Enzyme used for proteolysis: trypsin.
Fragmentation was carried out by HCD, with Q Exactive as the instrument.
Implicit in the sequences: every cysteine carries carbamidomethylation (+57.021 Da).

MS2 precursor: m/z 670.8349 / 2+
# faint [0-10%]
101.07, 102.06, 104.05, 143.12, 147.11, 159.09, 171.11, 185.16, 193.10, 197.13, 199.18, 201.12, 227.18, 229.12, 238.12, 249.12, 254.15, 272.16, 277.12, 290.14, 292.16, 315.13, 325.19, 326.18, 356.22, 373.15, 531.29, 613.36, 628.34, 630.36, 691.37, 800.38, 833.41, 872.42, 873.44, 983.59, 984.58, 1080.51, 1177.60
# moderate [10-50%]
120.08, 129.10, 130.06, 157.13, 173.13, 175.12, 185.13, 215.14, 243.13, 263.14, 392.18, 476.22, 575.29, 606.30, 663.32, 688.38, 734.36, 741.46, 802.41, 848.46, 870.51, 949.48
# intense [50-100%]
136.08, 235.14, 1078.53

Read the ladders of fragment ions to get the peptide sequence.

Charge 2+ and m/z 670.8349 put the neutral mass of the precursor at 1339.655 Da.

Reading the y ions from the C-terminus, with water plus a proton (19.018) as the start:
y1 175.12: +156.10 = R
y2 290.14: +115.02 = D
y3 476.22: +186.08 = W
y4 575.29: +99.07 = V
y5 688.38: +113.09 = L/I
y6 802.41: +114.03 = N
y7 949.48: +147.07 = F
y8 1078.53: +129.05 = E
y9 1177.60: +99.07 = V
Spacing between the final y ion and MH+: 163.06 = Y

The b ladder begins at 1.007 (a proton) and is read from the N-terminus:
b2 263.14: +262.13 = a gap, perhaps V + Y
b3 392.18: +129.04 = E

The peptide YVEFNLVWDR is the match, with a theoretical mass of 1339.656 Da. The steps do not tell L from I, so the letters chosen there are not shown by the ladders.

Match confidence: very high
Ions assigned: 235.14 is a2, 136.08 is immonium Y, 1078.53 is y8, 949.48 is y7, 263.14 is b2, 175.12 is y1, 120.08 is immonium F, 575.29 is y4, 476.22 is y3, 802.41 is y6, 392.18 is b3, 688.38 is y5, 201.12 is int. VE-CO, 290.14 is y2, 249.12 is int. EF-CO, 159.09 is immonium W, 102.06 is immonium E, 229.12 is int. VE, 277.12 is int. EF, 1177.60 is y9